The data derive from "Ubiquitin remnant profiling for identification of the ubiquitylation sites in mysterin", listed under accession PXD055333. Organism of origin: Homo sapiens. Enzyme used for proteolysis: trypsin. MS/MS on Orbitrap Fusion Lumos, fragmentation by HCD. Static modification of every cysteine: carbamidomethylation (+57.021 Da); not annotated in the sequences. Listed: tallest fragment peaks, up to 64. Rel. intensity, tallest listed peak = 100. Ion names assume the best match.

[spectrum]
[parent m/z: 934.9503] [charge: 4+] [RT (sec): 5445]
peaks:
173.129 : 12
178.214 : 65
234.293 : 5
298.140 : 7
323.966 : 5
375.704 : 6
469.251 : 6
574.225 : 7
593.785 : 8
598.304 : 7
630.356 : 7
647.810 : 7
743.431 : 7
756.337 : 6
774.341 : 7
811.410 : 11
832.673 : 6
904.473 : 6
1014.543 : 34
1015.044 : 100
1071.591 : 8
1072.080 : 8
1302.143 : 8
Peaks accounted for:
* 469.251 = y3 +FFR
* 598.304 = y4 +E
* 811.410 = y6 +NV
* 593.785 = y9^2 +PDY
* 298.140 = b3-H2O
Likeliest peptide: ESVLQFYPK[GG]ANIVAYHDSIM[Oxidation]NPDYNVEFFR, low, 60%; alternatively something unlisted, low, 40%
Measured neutral mass: 3735.772 Da